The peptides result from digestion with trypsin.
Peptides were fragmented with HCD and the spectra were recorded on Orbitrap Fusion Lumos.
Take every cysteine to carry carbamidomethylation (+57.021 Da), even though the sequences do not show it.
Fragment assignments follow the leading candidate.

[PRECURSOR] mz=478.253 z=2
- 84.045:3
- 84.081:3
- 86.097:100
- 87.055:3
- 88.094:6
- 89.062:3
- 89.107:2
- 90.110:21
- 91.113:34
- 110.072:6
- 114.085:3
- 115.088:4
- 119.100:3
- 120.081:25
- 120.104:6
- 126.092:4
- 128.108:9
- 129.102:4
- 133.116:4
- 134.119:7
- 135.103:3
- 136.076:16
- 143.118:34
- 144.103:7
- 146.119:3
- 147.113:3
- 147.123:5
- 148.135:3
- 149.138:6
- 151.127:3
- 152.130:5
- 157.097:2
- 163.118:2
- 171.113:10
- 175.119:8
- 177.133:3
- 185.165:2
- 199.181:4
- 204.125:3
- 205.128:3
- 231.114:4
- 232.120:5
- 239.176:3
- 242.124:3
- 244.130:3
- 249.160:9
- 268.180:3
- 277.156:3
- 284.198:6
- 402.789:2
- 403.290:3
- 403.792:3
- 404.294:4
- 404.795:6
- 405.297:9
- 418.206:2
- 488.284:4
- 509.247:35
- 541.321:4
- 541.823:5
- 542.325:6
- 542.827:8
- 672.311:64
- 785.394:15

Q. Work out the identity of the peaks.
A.
y_1 +R	175.12
y_4 +GNY	509.25
y_5 +Y	672.31
y_6 +I	785.39
b_2 +GL	171.11
b_3 +I	284.20
a_2	143.12
IY-CO internal	249.16
IY internal	277.16
L/I immonium	86.10
N immonium	87.06
Y immonium	136.08

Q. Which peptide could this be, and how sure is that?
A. {"GLIYGNYR": "90%"}

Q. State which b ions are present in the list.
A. b2 and b3.